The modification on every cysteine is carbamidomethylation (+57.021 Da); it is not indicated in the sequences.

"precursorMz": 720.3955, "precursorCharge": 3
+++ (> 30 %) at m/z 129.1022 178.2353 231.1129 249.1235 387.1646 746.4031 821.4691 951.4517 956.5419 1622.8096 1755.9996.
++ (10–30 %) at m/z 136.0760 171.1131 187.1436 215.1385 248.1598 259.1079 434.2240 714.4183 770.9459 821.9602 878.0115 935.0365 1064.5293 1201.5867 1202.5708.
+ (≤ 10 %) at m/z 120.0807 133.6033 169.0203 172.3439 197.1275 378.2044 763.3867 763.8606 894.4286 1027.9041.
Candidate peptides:
1) EFQLTNATGLKPIPSKGETK, probable
Mods: none
Elemental formula: C96H159N25O31
Calculated mass: 2158.1634 Da
Explained intensity: 54%
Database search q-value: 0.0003
Order not shown by the fragments: E1-Q3, N6-K11, P12-I13, P14-K16, G17-E18, T19-K20
Peak identities: 248.1598 is y2; 434.2240 is y4; 746.4031 is y7; 956.5419 is y9; 770.9459 is y15++; 821.4691 is y16++; 878.0115 is y17++; 129.1022 is y1-H2O; 259.1079 is b2-H2O; 387.1646 is b3-H2O; 249.1235 is a2; 171.1131 is internal-GL; 187.1436 is internal-LT-CO; 197.1275 is internal-LT-H2O; 215.1385 is internal-LT; 120.0807 is F immonium

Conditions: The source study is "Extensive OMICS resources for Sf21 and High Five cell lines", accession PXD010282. The study's record names Spodoptera frugiperda and Trichoplusia ni. Conditions of this sample: strain: High Five; material: cells; extract: tryptic peptides, high pH reversed-phase prefractionated; method: MaxQuant Andromeda peak list, HCD FTMS. Digestion: trypsin. Multiply charged fragments may be listed at their singly charged m/z, since the data were charge-deconvoluted.